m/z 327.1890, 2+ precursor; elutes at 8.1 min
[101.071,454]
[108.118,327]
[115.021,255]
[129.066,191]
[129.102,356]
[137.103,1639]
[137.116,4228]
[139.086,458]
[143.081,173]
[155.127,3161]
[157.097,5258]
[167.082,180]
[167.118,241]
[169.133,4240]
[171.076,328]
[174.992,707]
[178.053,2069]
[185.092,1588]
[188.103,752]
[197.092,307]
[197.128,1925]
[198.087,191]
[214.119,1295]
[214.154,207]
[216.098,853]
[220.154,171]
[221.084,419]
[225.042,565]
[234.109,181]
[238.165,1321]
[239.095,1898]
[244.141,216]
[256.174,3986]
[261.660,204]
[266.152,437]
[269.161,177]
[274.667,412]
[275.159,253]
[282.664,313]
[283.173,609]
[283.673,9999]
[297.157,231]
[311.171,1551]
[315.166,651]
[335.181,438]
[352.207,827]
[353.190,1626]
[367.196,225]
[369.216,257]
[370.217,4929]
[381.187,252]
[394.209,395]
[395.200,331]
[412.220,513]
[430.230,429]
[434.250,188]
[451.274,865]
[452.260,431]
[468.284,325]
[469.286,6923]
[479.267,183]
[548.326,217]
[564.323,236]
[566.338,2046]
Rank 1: AAPASTK[Label:13C(6)15N(2)]
Assignment confidence: very low, 35%
Observed mass: 652.363 Da
Marked peaks:
- y1-H2O+, 137.116
- b2+, 143.081
- y1+, 155.127
- y2-H2O+, 238.165
- y2+, 256.174
- y6-H2O++, 282.664
- b4+, 311.171
- y6-H2O+, 564.323

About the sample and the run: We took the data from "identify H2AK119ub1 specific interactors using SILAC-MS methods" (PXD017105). This sample is of Homo sapiens origin. Experimental condition: strain: HEK293T; material: nuclear extract pull-down; extract: mononucleosome pull-down, in-gel digest; bait: H2AK119ub1 mononucleosome and unmodified H2A mononucleosome mixed. The peptides result from digestion with trypsin. Mass spectrometer: Q Exactive. Fragmentation method: HCD.